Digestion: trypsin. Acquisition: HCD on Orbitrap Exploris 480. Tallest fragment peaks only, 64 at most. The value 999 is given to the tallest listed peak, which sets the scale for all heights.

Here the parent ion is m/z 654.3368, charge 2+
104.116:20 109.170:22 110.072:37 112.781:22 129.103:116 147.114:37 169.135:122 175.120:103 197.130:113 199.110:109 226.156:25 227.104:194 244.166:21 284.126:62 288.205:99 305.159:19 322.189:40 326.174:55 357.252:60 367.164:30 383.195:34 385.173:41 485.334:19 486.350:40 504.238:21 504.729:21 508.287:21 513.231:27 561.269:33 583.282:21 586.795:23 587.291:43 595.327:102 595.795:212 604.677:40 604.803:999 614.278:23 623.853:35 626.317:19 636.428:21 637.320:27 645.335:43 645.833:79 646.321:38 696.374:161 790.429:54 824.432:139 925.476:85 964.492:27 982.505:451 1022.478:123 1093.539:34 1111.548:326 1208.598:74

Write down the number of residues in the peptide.
12 residues long.

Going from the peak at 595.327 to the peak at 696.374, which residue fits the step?
Between the peaks lies a gap of 101.047, matching threonine (T), for which the residue mass is 101.048.

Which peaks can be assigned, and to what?
y1 = 175.120; y2 = 322.189; y4 = 508.287; y5 = 595.327; y6 = 696.374; y7 = 824.432; y8 = 925.476; y9 = 982.505; y10 = 1111.548; y11 = 1208.598; y11(2+) = 604.803; b2 = 197.130; b3 = 326.174; b4 = 383.195; y2-NH3 = 305.159; y9-H2O = 964.492; y10-H2O = 1093.539; y11-H2O(2+) = 595.795; a2 = 169.135; prec-H2O(2+) = 645.335; prec-NH3(2+) = 645.833; int PE-CO = 199.110; int PE = 227.104; int PEG = 284.126; int PEGT = 385.173; int PEGTQ = 513.231; int PEGTQT = 614.278

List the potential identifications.
VPEGTQTSSVFR (confidence 99%)

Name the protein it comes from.
Chaperone protein DnaJ (dnaJ, A0A8S0X2P3), residues 296 to 307.

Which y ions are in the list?
y1, y2, y4, y5, y6, y7, y8, y9, y10 and y11.

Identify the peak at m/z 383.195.
m/z 383.195 is b4: the first 4 residues (VPEG), charge 1+.